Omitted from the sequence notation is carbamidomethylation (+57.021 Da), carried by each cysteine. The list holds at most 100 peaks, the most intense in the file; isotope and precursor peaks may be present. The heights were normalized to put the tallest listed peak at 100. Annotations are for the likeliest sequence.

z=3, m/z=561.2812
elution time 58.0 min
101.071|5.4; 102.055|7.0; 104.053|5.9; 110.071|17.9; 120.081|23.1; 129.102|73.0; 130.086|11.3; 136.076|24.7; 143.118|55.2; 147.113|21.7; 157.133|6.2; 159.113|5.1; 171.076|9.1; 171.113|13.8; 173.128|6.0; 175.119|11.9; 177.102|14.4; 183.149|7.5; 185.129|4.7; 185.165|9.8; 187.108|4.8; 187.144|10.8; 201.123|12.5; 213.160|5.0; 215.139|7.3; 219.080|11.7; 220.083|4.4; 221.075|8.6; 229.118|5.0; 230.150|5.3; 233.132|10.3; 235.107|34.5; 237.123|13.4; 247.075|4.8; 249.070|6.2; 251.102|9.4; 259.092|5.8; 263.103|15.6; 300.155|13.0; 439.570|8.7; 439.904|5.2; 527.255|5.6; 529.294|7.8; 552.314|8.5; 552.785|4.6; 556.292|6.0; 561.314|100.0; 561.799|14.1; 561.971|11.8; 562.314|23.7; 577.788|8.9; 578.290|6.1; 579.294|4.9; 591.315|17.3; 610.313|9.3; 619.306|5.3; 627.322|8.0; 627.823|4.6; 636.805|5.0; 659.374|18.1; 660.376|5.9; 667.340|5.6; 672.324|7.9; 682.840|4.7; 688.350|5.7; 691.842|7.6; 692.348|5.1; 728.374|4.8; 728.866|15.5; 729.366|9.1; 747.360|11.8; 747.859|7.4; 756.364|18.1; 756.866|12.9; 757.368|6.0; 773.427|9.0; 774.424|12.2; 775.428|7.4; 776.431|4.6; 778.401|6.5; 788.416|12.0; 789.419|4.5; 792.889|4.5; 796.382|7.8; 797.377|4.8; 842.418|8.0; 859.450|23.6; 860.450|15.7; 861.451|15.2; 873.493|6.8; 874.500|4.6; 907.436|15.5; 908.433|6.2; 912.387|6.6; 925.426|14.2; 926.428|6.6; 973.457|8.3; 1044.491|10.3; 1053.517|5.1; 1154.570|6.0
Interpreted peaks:
  175.119 y1 +R
  552.314 y4 +TYL
  667.340 y5 +D
  796.382 y6 +E
  925.426 y7 +E
  1053.517 y8 +K
  1154.570 y9 +T
  577.788 y9 2+
  627.322 y10 2+ +V
  691.842 y11 2+ +E
  756.364 y12 2+ +E
  171.113 b2 +GL
  300.155 b3 +E
  682.840 y11-H2O 2+
  747.360 y12-H2O 2+
  143.118 a2
  102.055 immonium E
  136.076 immonium Y
  578.290 y9 2+ 13C
  627.823 y10 2+ 13C
  692.348 y11 2+ 13C
  747.859 y12-H2O 2+ 13C
  756.866 y12 2+ 13C
  757.368 y12 2+ 13C2
  926.428 y7 13C
Possible peptides:
  GLEEVTKEEDTYLR (confidence 0.35)
  GIEEVTKEEDTYLR (confidence 0.30)
  GIEEVTKEEDTYIR (confidence 0.30)
The I/L forms fit the peaks equally well.
Apparently also in the isolation window: KVLADLAMNHPEAFK/3 at m/z 561.97, with y1 147.113, y5 591.315, y6 728.374, y7 842.418, y8 973.457, y9 1044.491

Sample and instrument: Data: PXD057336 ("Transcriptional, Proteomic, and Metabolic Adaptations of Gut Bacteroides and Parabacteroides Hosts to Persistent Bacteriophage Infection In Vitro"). For digestion, trypsin was used. Run on Orbitrap Exploris 480, fragmented with HCD.